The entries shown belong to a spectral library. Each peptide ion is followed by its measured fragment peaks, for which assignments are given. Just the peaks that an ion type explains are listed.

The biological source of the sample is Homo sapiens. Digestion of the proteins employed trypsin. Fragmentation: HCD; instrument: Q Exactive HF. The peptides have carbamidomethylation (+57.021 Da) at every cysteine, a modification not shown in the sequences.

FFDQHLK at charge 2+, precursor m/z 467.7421
110.072 13 immonium H
120.081 100 immonium F
129.103 5 y1-H2O
130.086 5 y1-NH3
147.113 6 y1
251.151 6 HL internal
260.197 2 y2
266.124 2 QH internal
267.149 16 a2
381.152 11 DQH internal
397.256 7 y3
494.236 3 DQHL internal
508.288 2 y4-NH3
525.315 5 y4
528.221 2 FDQH internal
640.342 12 y5
787.408 7 y6
Est. probability: 99%

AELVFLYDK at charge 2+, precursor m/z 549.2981
102.055 28 immonium E
120.081 26 immonium F
129.103 17 y1-H2O
130.087 10 y1-NH3
136.076 14 immonium Y
147.113 26 y1
173.092 94 a2
185.165 27 LV-CO internal
201.087 100 b2
213.160 18 LV internal
219.150 6 VF-CO internal
233.165 21 FL-CO internal
244.130 4 y2-H2O
247.144 22 VF internal
261.160 25 FL internal
262.140 35 y2
277.155 4 LY internal
314.171 25 b3
360.228 31 LVF internal
392.182 5 LYD internal
424.224 5 FLY internal
425.203 49 y3
538.287 26 y4
539.249 5 FLYD internal
685.356 48 y5
784.423 21 y6
897.510 21 y7
Est. probability: 99%

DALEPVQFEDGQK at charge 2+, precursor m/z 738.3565
101.071 10 immonium Q
120.081 10 immonium F
129.102 23 y1-H2O
147.113 9 y1
159.076 35 a2
169.134 44 PV-CO internal
185.128 10 AL internal
187.071 100 b2
197.129 10 PV internal
200.139 61 VQ-CO internal
215.139 13 LE-CO internal
228.135 68 VQ internal
243.134 60 LE internal
272.160 11 a3
300.155 65 b3
325.188 25 PVQ internal
332.192 25 y3
447.220 26 y4
524.259 13 y9 2+
576.264 12 y5
716.324 24 PVQFED internal
723.331 32 y6
834.362 13 y7-NH3
851.391 31 y7
950.453 11 y8
1047.511 87 y9
Est. probability: 99%

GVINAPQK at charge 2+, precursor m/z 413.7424
101.071 3 immonium Q
129.103 100 a2
130.086 5 y1-NH3
141.103 2 AP-CO internal
147.113 8 y1
157.097 18 b2
158.093 3 NA-CO internal
169.097 2 AP internal
186.088 3 NA internal
198.124 3 PQ-CO internal
200.139 2 IN-CO internal
226.119 24 PQ internal
228.134 9 IN internal
257.161 3 y2-H2O
258.145 5 y2-NH3
275.172 5 y2
283.141 2 NAP internal
299.172 3 INA internal
354.213 5 y3-H2O
355.198 3 y3-NH3
372.224 60 y3
425.252 2 y4-H2O
443.261 23 y4
540.278 9 y5-NH3
557.305 29 y5
653.362 3 y6-NH3
670.389 31 y6
Est. probability: 99%

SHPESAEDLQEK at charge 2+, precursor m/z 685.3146
110.072 7 immonium H
129.102 4 y1-H2O
130.086 3 y1-NH3
147.113 4 y1
197.103 22 a2
199.108 8 PE-CO internal
207.088 7 b2-H2O
225.098 100 b2
227.103 9 PE internal
258.145 4 y2-H2O
276.156 3 y2
314.135 3 PES internal
386.204 3 y3-H2O
387.185 4 y3-NH3
404.213 3 y3
486.219 3 EDLQ internal
514.215 4 PESAE internal
517.299 10 y4
573.271 4 y10 2+
629.243 9 PESAED internal
632.325 5 y5
853.334 4 b8
919.437 10 y8
1048.481 4 y9
1145.532 39 y10
Est. probability: 99%

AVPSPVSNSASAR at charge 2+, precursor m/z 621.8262
143.118 38 a2
157.097 46 PS-CO internal
158.093 2 y1-NH3
167.082 9 PS-H2O internal
169.134 50 VP-CO internal
171.113 8 b2
175.119 10 y1
185.092 51 PS internal
197.129 28 VP internal
284.161 8 VPS internal
333.188 3 y3
381.213 3 VPSP internal
404.226 6 y4
435.726 2 y9-H2O 2+
436.221 7 y9-NH3 2+
444.730 100 y9 2+
488.247 13 y10 2+
491.259 8 y5
536.773 13 y11 2+
605.303 11 y6
692.333 85 y7
791.401 22 y8
888.454 82 y9
975.486 19 y10
1055.518 2 y11-NH3
1072.539 34 y11
Est. probability: 99%